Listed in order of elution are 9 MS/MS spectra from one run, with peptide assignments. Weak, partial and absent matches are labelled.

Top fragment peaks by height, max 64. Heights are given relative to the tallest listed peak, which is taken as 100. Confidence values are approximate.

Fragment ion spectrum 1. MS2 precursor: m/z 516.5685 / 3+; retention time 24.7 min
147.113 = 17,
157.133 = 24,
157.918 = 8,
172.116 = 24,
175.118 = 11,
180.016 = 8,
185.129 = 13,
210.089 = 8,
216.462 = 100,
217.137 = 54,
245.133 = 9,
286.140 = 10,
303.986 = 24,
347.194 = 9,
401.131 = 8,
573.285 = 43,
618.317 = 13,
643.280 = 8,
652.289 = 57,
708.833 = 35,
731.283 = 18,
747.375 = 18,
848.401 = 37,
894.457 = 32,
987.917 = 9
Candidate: MLGGEEDKDPEAEK (90%)
Explained intensity: 39%; Order taken from the database: G3-D9, P10-E11, A12-E13
Peak annotations:
m/z 147.11: y1
m/z 217.14: a2
m/z 245.13: b2
m/z 347.19: y3
m/z 573.29: y5
m/z 643.28: y12-H2O²⁺
m/z 652.29: y12²⁺
m/z 708.83: y13²⁺

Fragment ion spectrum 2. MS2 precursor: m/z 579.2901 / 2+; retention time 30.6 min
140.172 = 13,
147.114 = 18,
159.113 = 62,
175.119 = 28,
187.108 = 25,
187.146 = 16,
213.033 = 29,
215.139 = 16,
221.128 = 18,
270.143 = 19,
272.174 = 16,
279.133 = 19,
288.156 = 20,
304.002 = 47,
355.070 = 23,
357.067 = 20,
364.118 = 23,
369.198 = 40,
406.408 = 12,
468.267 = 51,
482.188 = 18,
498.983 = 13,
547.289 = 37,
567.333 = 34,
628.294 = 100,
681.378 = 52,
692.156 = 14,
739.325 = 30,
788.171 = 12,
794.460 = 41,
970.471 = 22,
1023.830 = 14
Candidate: DTM[Oxidation]LNVVGHR (99%)
Explained intensity: 34%; Order taken from the database: D1-M3, G8-H9
Peak annotations:
m/z 175.12: y1
m/z 364.12: b3
m/z 369.20: y3
m/z 468.27: y4
m/z 547.29: prec-CH4SO²⁺
m/z 567.33: y5
m/z 681.38: y6
m/z 794.46: y7

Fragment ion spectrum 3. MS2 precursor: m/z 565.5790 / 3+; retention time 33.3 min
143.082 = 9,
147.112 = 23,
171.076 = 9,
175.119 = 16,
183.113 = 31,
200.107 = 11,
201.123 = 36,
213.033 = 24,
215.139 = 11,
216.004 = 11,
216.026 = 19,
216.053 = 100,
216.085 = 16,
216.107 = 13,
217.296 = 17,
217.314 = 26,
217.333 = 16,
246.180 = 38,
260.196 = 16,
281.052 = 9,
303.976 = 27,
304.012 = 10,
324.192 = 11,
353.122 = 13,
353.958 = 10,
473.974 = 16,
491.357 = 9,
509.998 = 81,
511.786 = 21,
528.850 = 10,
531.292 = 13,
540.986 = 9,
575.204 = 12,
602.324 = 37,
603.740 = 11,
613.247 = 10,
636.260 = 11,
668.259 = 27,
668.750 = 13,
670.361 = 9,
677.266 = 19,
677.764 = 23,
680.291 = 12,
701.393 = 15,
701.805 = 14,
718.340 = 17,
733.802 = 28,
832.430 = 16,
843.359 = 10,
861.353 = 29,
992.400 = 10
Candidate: EVLEEDHYGM[Oxidation]DDVK (90%)
Explained intensity: 26%; Order taken from the database: E1-V2, E4-H7, G9-D12
Peak annotations:
m/z 147.11: y1
m/z 201.12: a2
m/z 246.18: y2
m/z 324.19: b3-H2O
m/z 603.74: y10-H2O²⁺
m/z 668.26: y11-H2O²⁺
m/z 668.75: y11-NH3²⁺
m/z 677.27: y11²⁺
m/z 677.76: y11²⁺+i
m/z 680.29: y6
m/z 701.81: y12-CH4SO²⁺
m/z 733.80: y12²⁺
m/z 843.36: y7

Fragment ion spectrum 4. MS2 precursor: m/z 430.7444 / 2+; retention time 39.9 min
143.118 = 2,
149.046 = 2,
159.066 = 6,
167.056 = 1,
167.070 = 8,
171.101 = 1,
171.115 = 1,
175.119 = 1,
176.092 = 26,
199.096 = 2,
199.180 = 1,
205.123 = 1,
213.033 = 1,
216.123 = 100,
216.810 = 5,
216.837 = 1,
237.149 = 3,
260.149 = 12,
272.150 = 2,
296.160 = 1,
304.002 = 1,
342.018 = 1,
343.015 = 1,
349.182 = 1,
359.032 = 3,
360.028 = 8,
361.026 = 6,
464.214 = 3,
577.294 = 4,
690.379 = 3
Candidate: GILLDSSR (90%)
Explained intensity: 7%; Order taken from the database: G1-I2
Peak annotations:
m/z 143.12: a2
m/z 171.12: b2
m/z 175.12: y1
m/z 349.18: y3
m/z 464.21: y4
m/z 577.29: y5
m/z 690.38: y6

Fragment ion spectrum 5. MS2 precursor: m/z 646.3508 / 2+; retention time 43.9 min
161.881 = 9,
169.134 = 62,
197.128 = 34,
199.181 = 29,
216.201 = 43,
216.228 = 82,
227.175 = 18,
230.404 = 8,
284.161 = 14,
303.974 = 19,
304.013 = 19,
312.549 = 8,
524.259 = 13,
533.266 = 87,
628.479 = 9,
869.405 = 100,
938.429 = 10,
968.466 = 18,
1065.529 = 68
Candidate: ILPVSSTMSQTK (90%)
Explained intensity: 68%; Order taken from the database: S5-K12
Peak annotations:
m/z 169.13: int. PV-CO
m/z 197.13: int. PV
m/z 199.18: a2
m/z 227.18: b2
m/z 284.16: int. PVS
m/z 524.26: y10-H2O²⁺
m/z 533.27: y10²⁺
m/z 869.41: y8
m/z 968.47: y9
m/z 1065.53: y10

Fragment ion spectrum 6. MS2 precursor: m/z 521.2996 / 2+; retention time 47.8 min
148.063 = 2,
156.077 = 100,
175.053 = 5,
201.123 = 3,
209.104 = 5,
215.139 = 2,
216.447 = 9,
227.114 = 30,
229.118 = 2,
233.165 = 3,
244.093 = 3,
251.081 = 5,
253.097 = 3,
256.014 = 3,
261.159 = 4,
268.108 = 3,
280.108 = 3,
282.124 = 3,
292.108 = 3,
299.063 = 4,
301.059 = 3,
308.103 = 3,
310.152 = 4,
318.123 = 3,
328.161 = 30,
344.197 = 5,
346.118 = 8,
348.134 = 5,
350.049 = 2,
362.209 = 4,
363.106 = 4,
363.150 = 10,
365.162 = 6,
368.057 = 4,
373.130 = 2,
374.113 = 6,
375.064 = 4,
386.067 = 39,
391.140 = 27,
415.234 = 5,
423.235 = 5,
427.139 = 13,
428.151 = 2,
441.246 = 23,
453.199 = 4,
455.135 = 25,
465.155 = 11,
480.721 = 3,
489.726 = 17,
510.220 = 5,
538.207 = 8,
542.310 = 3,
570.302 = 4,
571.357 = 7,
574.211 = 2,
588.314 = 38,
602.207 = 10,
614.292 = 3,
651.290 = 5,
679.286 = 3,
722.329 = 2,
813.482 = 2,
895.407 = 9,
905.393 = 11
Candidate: EVLEPVTVR (80%)
Peak annotations:
m/z 201.12: a2
m/z 229.12: b2
m/z 571.36: y5
m/z 813.48: y7

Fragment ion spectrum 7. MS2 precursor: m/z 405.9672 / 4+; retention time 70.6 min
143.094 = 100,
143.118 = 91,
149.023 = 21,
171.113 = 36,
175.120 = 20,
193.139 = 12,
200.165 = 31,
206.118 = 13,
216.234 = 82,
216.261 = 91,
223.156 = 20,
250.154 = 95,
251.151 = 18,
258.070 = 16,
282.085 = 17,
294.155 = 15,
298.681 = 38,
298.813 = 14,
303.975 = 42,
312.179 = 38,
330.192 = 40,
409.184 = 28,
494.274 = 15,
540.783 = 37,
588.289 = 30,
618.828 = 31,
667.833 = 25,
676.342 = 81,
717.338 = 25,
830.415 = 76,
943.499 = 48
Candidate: VAVDGVHLLEFEHR (99%)
Explained intensity: 50%; Order taken from the database: V1-A2, G5-V6, F11-E12
Peak annotations:
m/z 143.12: a2
m/z 171.11: b2
m/z 175.12: y1
m/z 223.16: int. HL-CO
m/z 251.15: int. HL
m/z 294.16: int. GVH
m/z 312.18: y2
m/z 409.18: int. DGVH
m/z 540.78: y8²⁺
m/z 588.29: y4
m/z 618.83: y10²⁺
m/z 667.83: y11-NH3²⁺
m/z 676.34: y11²⁺
m/z 717.34: y5
m/z 830.42: y6
m/z 943.50: y7

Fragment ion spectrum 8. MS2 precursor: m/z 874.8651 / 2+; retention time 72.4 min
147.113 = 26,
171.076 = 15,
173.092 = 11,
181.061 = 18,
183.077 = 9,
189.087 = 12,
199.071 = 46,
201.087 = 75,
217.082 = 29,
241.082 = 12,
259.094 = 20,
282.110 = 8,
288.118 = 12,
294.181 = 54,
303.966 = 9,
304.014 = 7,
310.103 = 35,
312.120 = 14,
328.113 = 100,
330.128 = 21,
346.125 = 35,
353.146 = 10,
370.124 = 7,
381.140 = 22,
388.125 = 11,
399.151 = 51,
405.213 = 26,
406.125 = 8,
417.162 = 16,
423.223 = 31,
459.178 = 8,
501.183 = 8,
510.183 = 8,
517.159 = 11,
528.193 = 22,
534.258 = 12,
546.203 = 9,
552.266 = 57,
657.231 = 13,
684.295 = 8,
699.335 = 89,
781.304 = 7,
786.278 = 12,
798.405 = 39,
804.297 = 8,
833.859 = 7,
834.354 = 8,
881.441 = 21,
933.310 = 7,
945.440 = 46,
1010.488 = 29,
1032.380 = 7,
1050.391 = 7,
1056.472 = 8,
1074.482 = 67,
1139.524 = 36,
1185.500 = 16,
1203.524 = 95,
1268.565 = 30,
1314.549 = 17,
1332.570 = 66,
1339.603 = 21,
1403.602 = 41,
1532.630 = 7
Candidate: ESEAEEEM[Oxidation]VFEEFK (99%)
Explained intensity: 85%; Order taken from the database: E1-S2
Peak annotations:
m/z 147.11: y1
m/z 173.09: int. EA-CO
m/z 183.08: int. EA-H2O
m/z 189.09: a2
m/z 199.07: b2-H2O
m/z 201.09: int. EA
m/z 217.08: b2
m/z 241.08: int. EE-H2O
m/z 259.09: int. EE
m/z 288.12: int. SEA
m/z 294.18: y2
m/z 312.12: int. EAE-H2O
m/z 328.11: b3-H2O
m/z 330.13: int. EAE
m/z 346.13: b3
m/z 399.15: b4-H2O
m/z 405.21: y3-H2O
m/z 406.13: int. EEM[Oxidation]
m/z 417.16: b4
m/z 423.22: y3
m/z 528.19: b5-H2O
m/z 534.26: y4-H2O
m/z 546.20: b5
m/z 552.27: y4
m/z 657.23: b6-H2O
m/z 699.34: y5
m/z 786.28: b7-H2O
m/z 798.41: y6
m/z 804.30: b7
m/z 881.44: y7-CH4SO
m/z 933.31: b8-H2O
m/z 945.44: y7
m/z 1010.49: y8-CH4SO
m/z 1032.38: b9-H2O
m/z 1050.39: b9
m/z 1056.47: y8-H2O
m/z 1074.48: y8
m/z 1139.52: y9-CH4SO
m/z 1203.52: y9
m/z 1268.57: y10-CH4SO
m/z 1314.55: y10-H2O
m/z 1332.57: y10
m/z 1339.60: y11-CH4SO
m/z 1403.60: y11

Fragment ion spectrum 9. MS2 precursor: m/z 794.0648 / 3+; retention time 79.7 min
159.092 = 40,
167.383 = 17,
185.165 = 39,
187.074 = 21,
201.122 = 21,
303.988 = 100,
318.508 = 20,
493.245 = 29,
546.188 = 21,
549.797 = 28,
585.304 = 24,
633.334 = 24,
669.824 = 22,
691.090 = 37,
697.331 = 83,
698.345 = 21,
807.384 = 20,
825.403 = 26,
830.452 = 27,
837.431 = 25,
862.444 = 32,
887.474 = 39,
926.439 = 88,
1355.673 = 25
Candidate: VIGFHYLGPNAGEVTQGFGAAM[Oxidation]K (90%)
Explained intensity: 61%; Order taken from the database: V1-L7, P9-N10, G12-E13, G17-F18, G19-K23
Peak annotations:
m/z 185.17: a2
m/z 201.12: int. VT
m/z 493.25: y5
m/z 549.80: b10²⁺
m/z 585.30: b11²⁺
m/z 633.33: y7-CH4SO
m/z 669.82: b13-NH3²⁺
m/z 697.33: y7
m/z 825.40: y8
m/z 830.45: b7
m/z 862.44: y9-CH4SO
m/z 887.47: b8
m/z 926.44: y9
m/z 1355.67: b13

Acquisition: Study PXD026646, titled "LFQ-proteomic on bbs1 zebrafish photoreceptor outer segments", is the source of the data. This sample is of Danio rerio origin. Study of the role of Bbs1/BBSome in zebrafish photoreceptor outer segment protein composition. Outer segments were mechanically isolated and sucrose-gradient enriched from adult (5 month) zygotic bbs1 mutants and wild-type sibling controls (4 pooled samples each) and analysed by label-free quantitative proteomics. Outer segments isolated from dissected retinae, sucrose gradient enrichment, iST kit digestion (trypsin), iRT spike-in; nanoLC C18 (M-Class) on Q Exactive HF-X, DDA top20 HCD, label-free quantification. Experimental condition: material: photoreceptor outer segments (retina); genotype: bbs1 knockout; time: adult, 5 months; extract: sucrose gradient enriched outer segments. The proteins had been digested by trypsin. Fragmentation | HCD.